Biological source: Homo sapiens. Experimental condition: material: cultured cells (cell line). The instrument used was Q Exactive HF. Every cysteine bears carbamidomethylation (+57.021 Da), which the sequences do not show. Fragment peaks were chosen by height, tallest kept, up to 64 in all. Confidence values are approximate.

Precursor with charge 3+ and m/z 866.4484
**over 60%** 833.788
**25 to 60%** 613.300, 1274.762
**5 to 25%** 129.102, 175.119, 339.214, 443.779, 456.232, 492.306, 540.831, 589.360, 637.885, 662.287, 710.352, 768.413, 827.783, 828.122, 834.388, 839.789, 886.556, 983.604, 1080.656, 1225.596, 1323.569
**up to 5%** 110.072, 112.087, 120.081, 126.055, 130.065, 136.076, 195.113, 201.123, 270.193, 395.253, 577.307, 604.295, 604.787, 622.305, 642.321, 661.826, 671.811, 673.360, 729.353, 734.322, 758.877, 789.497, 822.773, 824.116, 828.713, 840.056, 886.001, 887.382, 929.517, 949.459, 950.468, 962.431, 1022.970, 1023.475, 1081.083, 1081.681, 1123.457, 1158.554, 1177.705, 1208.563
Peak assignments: 112.087: imm. R-NH3; 175.119: y1; 195.113: internal PP; 270.193: b2; 339.214: b3-H3PO4; 395.253: y7++; 443.779: y8++; 492.306: y9++; 540.831: y10++; 589.360: y11++; 613.300: b11-H3PO4++; 637.885: y12++; 642.321: b6-H3PO4; 661.826: b12-H3PO4++; 662.287: b11++; 710.352: b13-H3PO4++; 729.353: b7-H3PO4; 758.877: b14-H3PO4++; 789.497: y7; 833.788: p-H3PO4+++; 886.001: y16++; 886.556: y8; 929.517: y17++; 983.604: y9; 1080.656: y10; 1081.083: y20++; 1177.705: y11; 1225.596: b11-H3PO4; 1274.762: y12; 1323.569: b11
Peptide: RLS[Phospho]SSESPQRDPPPPPPPPPLLR
Probability correct: 0.85
Other candidates: RLSS[Phospho]SESPQRDPPPPPPPPPLLR - 0.05; RLSSS[Phospho]ESPQRDPPPPPPPPPLLR - 0.05
Too few site-determining ions to place the modification firmly.
PTMs: phosphorylation on S3 | Elemental formula: C112H182N33O36P | Calculated monoisotopic mass: 2596.3163 Da | Precursor error: +2.7 ppm | Protein match: Testis-specific Y-encoded-like protein 2 (TSPYL2, Q9H2G4) | Location: 14-36 | Organism: Homo sapiens | Observed mass: 2596.323 Da